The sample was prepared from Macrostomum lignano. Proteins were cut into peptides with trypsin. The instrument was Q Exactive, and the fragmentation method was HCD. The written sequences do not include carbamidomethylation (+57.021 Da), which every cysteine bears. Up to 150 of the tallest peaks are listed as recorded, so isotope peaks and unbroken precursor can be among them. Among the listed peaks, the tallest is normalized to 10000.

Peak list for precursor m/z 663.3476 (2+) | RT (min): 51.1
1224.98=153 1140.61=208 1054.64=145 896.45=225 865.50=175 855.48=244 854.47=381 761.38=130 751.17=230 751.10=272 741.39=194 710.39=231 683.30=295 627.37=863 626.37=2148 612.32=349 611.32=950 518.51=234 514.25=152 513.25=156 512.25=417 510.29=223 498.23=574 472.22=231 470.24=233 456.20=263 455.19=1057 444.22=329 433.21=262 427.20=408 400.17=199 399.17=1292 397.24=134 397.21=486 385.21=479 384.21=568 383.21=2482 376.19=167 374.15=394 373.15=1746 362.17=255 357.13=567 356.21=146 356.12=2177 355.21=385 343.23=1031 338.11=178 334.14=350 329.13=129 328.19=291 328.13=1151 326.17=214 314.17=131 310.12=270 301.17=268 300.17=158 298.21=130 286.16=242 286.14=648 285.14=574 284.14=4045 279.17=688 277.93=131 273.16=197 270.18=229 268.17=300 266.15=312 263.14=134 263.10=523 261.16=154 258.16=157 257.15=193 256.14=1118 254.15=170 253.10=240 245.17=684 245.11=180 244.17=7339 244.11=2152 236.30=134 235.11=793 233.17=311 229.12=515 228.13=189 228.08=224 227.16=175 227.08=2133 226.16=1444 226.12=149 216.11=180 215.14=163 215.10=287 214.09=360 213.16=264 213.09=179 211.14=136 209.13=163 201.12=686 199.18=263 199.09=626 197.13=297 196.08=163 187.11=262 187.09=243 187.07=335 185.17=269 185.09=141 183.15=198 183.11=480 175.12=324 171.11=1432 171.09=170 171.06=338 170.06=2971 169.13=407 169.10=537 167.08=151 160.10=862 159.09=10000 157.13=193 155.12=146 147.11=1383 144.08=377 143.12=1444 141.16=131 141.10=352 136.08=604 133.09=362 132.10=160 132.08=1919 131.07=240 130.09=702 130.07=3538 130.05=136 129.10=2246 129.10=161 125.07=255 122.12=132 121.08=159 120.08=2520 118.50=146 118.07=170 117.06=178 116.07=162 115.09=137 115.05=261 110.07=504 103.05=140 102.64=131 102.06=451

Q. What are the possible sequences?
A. WGEVLDPWVPK, 99%

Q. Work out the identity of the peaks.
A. 102.06: immonium E, 129.10: y1-H2O, 130.09: y1-NH3, 147.11: y1, 159.09: immonium W, 160.10: immonium W 13C, 216.11: a2, 226.16: y2-H2O, 227.16: y2-H2O 13C, 244.11: b2, 244.17: y2, 245.11: b2 13C, 245.17: y2 13C, 286.14: int(GEV), 326.17: int(LDP), 328.19: int(VLD), 343.23: y3, 373.15: b3, 374.15: b3 13C, 383.21: int(PWV), 384.21: int(PWV) 13C, 399.17: int(DPW), 400.17: int(DPW) 13C, 444.22: a4, 472.22: b4, 498.23: int(DPWV), 512.25: int(LDPW), 513.25: int(LDPW) 13C, 626.37: y5, 627.37: y5 13C, 741.39: y6, 854.47: y7, 855.48: y7 13C

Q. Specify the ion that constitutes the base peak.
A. m/z 159.09 is due to immonium W, that is, the immonium ion of tryptophan.

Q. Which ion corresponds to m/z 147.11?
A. Identity of m/z 147.11: y1 - the last residue (K), charge 1+.

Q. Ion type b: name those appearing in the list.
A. b2, b3 and b4.